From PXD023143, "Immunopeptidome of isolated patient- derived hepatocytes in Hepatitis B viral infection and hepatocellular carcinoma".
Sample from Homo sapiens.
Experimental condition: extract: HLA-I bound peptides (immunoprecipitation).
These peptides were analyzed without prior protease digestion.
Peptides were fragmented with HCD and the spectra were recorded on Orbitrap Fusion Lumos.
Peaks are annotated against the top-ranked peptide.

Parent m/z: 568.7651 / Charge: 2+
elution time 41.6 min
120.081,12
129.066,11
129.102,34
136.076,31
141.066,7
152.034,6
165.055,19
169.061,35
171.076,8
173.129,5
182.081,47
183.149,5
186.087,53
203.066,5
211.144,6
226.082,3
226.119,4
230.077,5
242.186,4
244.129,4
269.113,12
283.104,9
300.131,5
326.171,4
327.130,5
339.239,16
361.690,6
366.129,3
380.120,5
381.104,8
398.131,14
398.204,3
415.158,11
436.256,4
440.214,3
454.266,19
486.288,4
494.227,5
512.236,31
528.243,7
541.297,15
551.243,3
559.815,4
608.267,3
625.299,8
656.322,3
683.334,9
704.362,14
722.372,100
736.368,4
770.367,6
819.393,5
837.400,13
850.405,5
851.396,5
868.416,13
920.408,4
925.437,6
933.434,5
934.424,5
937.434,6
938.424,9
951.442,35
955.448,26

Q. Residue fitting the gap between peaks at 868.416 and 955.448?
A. The gap equals 87.032 and corresponds to serine (S), which has a residue mass of 87.032.

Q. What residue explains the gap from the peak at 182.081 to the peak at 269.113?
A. The gap amounts to 87.032; the matching residue is serine (S) at residue mass 87.032.

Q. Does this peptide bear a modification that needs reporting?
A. No, none.

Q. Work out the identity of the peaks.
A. 136.076 [imm(Y)]; 169.061 [b2-NH3]; 182.081 [y1]; 183.149 [internal PL-CO]; 186.087 [b2]; 203.066 [internal DS]; 211.144 [internal PL]; 230.077 [internal ND]; 242.186 [internal LK]; 244.129 [internal KD]; 269.113 [y2]; 283.104 [b3-NH3]; 300.131 [b3]; 326.171 [internal DPL]; 327.130 [internal NDP]; 339.239 [internal PLK]; 361.690 [y6²⁺]; 366.129 [y3-H2O]; 398.131 [b4-NH3]; 415.158 [b4]; 440.214 [internal NDPL]; 454.266 [internal DPLK]; 494.227 [y4-H2O]; 512.236 [y4]; 541.297 [internal PLKDS]; 608.267 [b6-NH3]; 625.299 [b6]; 704.362 [y6-H2O]; 722.372 [y6]; 736.368 [b7-NH3]; 819.393 [y7-H2O]; 837.400 [y7]; 850.405 [b8-H2O]; 851.396 [b8-NH3]; 868.416 [b8]; 933.434 [y8-H2O]; 934.424 [y8-NH3]; 937.434 [b9-H2O]; 938.424 [b9-NH3]; 951.442 [y8]; 955.448 [b9]

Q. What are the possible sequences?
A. GQNDPLKDSY [confident, 99%]

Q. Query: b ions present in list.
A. b2, b3, b4, b6, b8 and b9.